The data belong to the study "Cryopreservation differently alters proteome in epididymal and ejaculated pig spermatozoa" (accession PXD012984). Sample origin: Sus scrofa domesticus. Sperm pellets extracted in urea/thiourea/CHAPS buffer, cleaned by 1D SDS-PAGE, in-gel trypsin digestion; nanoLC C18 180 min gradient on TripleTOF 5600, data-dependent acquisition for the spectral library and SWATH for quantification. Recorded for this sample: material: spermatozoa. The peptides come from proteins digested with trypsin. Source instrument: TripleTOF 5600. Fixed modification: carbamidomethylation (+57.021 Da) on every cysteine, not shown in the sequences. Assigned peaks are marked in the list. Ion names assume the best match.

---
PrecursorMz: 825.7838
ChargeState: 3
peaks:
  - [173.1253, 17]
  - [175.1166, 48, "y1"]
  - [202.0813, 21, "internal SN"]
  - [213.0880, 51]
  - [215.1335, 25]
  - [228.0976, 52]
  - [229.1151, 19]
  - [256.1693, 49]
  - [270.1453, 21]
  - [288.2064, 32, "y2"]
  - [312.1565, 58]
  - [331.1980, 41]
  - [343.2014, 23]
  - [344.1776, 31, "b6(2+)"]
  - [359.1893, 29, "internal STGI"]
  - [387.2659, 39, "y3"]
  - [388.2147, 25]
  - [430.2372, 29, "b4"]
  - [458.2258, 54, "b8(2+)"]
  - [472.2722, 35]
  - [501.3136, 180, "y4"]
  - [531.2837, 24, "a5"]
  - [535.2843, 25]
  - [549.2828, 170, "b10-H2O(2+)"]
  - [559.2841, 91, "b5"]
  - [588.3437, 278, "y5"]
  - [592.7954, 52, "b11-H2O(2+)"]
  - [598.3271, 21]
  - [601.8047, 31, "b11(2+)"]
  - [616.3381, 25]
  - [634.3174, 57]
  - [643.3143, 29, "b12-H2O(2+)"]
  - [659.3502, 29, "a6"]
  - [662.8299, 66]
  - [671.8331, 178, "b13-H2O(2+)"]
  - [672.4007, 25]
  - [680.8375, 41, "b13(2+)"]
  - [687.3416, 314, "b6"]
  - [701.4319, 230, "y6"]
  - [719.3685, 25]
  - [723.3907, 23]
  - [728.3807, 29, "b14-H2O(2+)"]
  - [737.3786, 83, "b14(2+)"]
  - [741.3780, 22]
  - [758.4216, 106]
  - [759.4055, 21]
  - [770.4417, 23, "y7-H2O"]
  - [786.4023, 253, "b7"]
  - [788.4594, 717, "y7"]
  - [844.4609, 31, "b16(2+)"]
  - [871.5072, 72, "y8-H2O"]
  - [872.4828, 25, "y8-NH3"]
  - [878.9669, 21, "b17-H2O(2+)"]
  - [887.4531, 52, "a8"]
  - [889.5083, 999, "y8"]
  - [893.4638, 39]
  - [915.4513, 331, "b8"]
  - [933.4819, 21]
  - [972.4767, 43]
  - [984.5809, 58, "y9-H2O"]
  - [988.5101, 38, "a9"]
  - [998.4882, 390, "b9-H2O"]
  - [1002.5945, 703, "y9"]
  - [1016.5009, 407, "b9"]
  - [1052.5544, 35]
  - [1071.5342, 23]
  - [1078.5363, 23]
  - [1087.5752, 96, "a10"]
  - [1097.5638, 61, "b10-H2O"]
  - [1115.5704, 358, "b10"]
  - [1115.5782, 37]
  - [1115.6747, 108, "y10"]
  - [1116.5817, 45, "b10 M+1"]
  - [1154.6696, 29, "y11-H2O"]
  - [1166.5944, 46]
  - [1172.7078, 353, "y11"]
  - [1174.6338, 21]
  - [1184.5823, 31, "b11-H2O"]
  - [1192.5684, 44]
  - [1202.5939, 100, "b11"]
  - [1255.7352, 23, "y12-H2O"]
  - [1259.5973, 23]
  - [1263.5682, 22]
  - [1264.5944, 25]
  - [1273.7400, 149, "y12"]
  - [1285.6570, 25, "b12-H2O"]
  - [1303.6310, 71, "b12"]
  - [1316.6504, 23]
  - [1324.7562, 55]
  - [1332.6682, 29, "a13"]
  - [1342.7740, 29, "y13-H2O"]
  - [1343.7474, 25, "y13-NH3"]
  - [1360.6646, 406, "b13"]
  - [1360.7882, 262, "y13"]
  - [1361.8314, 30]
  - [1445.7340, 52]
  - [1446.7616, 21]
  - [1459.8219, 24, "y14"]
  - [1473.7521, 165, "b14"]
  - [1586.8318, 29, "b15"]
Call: RVSSEQVETVSTGILTSLSNVLR, probability 99%
Modified residues: none
Calculated mass: 2474.3340 Da
Precursor error: -1.8 ppm
Explained intensity: 86%
Cleavages seen: 19 of 22
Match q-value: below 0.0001
Measured neutral mass: 2474.330 Da
Order not shown by the fragments: R1-S4